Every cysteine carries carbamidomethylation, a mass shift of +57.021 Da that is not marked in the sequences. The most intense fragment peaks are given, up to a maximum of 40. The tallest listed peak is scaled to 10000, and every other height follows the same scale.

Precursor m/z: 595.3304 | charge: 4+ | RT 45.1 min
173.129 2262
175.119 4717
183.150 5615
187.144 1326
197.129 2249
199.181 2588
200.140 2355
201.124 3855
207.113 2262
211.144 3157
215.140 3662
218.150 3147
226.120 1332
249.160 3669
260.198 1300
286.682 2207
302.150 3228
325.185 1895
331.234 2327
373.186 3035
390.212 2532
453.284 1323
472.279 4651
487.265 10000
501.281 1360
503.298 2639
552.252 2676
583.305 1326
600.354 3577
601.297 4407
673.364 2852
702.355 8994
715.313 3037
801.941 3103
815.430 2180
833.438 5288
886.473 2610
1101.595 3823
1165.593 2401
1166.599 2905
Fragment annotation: 218.150 [y2], 331.234 [y3], 1165.593 [y10], 583.305 [y10^2+], 833.438 [y15^2+], 211.144 [b2], 886.473 [b16^2+], 200.140 [y2-18], 201.124 [y2-17], 1101.595 [y10-64], 183.150 [a2], 302.150 [FPG internal], 325.185 [PLN internal], 373.186 [PGFA internal], 390.212 [NKF internal], 453.284 [PLNK internal], 487.265 [NKFP internal], 501.281 [PGFAK internal], 503.298 [LNKF internal], 600.354 [PLNKF internal], 1166.599 [y10 isotope]
Candidate: LPLNKFPGFAKPGM[+15.9949]EQYLLAK [fairly high, 90%]
Mods: oxidation on M14
Chemical formula: C113H176N26O28S
Explained intensity: 53%
Backbone bonds with an ion: 6 of 20
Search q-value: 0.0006
Protein match: Sorting nexin-9 (Snx9, Q91VH2)
Species: Mus musculus

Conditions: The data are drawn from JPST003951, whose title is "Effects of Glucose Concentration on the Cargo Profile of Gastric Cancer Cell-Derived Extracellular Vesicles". Taxonomy: Mus musculus. Sample details: strain: GAN-KP gastric cancer cells; material: extracellular vesicles from conditioned medium. Digestion was done with trypsin. Source instrument: Q Exactive.